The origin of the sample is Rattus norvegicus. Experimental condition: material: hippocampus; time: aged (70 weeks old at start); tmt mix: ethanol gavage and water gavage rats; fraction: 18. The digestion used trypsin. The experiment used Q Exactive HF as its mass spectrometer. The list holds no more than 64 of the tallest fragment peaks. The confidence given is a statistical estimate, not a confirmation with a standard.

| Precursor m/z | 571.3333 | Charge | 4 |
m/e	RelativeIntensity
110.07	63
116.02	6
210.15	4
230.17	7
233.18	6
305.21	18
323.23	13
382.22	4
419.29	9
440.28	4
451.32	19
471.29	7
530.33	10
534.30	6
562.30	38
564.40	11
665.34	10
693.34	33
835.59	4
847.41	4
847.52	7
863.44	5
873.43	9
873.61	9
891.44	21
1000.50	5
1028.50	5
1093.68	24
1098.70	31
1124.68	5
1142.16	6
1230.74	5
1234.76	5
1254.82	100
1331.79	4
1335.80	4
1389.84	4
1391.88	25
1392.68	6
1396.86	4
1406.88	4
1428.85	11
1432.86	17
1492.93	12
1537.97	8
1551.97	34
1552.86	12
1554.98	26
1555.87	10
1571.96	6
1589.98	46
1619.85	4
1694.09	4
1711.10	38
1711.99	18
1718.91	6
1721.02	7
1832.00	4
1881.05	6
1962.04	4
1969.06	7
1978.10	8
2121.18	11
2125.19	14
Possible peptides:
1. [TMTpro]-PC[Carbamidomethyl]MPTHPQRPLVLK[TMTpro] (99%)
Calculated mass: 2281.3048 Da
Precursor mass error: -0.3 ppm
Explained intensity: 54%
Organism: Rattus norvegicus
Measured neutral mass: 2281.304 Da
Residues whose order the peaks leave open: P7-R9, P10-L11
Fragment ions: 451.32 [y_1]; 564.40 [y_2]; 873.61 [y_5]; 1254.82 [y_8]; 1391.88 [y_9]; 1492.93 [y_10]; 1589.98 [y_11]; 1721.02 [y_12]; 1881.05 [y_13]; 562.30 [b_2]; 693.34 [b_3]; 891.44 [b_5]; 1028.50 [b_6]; 1619.85 [b_11]; 1718.91 [b_12]; 1832.00 [b_13]; 1571.96 [y_11-H2O]; 873.43 [b_5-H2O]; 1392.68 [b_9-NH3]; 534.30 [a_2]; 665.34 [a_3]; 863.44 [a_5]; 1000.50 [a_6]; 382.22 [int(PQR)]; 110.07 [Imm-H]; 305.21 [whole tag]